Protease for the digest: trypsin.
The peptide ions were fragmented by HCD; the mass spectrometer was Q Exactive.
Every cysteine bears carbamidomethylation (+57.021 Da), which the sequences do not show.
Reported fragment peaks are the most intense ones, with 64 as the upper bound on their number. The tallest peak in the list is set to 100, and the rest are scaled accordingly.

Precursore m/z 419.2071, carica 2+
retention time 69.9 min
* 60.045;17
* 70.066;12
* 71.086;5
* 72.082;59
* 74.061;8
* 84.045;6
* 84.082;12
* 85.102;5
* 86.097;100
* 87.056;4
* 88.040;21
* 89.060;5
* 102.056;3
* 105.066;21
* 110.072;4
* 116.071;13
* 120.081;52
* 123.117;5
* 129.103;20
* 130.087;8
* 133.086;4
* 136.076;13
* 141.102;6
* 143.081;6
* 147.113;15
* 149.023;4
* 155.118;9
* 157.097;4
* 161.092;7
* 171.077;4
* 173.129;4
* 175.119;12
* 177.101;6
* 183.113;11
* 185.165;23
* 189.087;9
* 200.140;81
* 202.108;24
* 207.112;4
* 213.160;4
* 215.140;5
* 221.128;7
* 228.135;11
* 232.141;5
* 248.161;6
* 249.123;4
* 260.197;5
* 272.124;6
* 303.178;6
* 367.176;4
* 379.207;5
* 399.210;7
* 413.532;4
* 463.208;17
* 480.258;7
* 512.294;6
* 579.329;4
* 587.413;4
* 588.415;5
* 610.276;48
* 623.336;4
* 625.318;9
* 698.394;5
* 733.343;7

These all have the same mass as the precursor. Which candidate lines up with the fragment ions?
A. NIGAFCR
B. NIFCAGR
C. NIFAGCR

B; NIFCAGR.

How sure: 98%
Peak annotations:
175.119 → y1
232.141 → y2
303.178 → y3
463.208 → y4
610.276 → y5
228.135 → b2
87.056 → a1
200.140 → a2
86.097 → imm L/I
120.081 → imm F